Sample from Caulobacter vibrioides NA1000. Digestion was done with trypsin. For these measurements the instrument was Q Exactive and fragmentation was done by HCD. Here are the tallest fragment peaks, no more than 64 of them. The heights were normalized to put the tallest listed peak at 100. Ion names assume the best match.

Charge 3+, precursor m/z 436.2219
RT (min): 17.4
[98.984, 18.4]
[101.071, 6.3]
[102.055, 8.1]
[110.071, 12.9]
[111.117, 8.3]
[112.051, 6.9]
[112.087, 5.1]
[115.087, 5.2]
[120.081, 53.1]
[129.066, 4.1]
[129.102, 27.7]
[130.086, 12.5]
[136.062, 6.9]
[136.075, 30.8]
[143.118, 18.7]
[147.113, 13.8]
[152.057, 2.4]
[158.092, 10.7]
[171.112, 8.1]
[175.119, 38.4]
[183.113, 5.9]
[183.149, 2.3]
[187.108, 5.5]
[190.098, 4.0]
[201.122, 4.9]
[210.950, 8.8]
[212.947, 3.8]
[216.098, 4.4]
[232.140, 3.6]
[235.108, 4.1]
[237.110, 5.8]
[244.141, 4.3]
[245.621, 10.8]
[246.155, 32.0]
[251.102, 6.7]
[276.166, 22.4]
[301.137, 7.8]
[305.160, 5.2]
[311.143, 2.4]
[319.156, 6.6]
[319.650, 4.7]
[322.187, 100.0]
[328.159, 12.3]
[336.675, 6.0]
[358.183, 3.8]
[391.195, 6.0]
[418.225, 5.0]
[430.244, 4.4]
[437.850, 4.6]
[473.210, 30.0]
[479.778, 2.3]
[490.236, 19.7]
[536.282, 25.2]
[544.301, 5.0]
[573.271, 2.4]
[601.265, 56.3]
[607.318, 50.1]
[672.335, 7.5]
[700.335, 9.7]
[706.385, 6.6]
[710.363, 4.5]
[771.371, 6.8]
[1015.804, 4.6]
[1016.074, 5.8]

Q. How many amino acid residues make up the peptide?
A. 11 residues in total.

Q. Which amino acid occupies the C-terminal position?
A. It is arginine (R).

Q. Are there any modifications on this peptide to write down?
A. No, none to report.

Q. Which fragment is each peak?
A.
101.071 → Imm-Q
112.087 → Imm-R-NH3
120.081 → Imm-F
143.118 → internal VA-CO
158.092 → y1-NH3
171.112 → internal VA
175.119 → y1
237.110 → b4++
244.141 → b2
301.137 → b5++
305.160 → y2-NH3
322.187 → y2
358.183 → b3
473.210 → b4
536.282 → y4
573.271 → a5
601.265 → b5
607.318 → y5
700.335 → b6
706.385 → y6
771.371 → b7

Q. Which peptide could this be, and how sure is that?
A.
1. SRNDQVAVDFR (very strong)

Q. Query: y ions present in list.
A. y1, y2, y4, y5 and y6.

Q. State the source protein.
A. Argininosuccinate lyase (argH, Q9A683), residues 105 to 115.